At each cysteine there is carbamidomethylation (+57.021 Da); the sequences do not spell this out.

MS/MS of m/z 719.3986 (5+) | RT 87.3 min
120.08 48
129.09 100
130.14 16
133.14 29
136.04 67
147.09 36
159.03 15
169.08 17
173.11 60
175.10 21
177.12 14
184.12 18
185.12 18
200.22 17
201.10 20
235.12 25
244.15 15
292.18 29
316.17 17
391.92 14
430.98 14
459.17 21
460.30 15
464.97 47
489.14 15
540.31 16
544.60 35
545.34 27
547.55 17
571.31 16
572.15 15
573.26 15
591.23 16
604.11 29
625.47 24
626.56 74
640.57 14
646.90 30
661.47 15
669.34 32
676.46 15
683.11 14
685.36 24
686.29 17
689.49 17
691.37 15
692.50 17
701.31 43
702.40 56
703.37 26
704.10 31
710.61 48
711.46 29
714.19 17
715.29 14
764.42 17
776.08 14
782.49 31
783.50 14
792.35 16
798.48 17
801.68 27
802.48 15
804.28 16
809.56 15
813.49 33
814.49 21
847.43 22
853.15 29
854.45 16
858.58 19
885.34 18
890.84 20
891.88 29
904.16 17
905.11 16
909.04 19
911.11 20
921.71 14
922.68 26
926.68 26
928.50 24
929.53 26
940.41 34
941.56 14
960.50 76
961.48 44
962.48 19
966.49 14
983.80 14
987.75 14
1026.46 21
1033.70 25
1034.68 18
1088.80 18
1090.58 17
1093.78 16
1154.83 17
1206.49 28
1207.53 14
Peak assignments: 120.08 = immonium F, 129.09 = y1-H2O, 136.04 = immonium Y, 147.09 = y1, 200.22 = b2, 540.31 = y4, 646.90 = b12++, 669.34 = y5, 782.49 = y6, 783.50 = y6 isotope, 801.68 = b15++, 922.68 = b17++, 940.41 = y8, 941.56 = y8 isotope
First choice: AKPALEDLRQGLLPVLESFKVSFLSALEEYTK as its M+1 isotope, fair; else AKPALEDLRQ[+0.9840]GLLPVLESFKVSFLSALEEYTK, speculative
Protein: Apolipoprotein A-I (APOA1, P02647)
Protein positions: 231-262
Measured neutral mass: 3591.957 Da (M+1 peak)

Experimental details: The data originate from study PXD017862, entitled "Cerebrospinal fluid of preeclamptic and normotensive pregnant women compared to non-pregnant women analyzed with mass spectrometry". This one is from Homo sapiens. Digestion was done with trypsin. Acquisition: HCD on Orbitrap Fusion Lumos. Fragment m/z values are accurate only to about 0.5.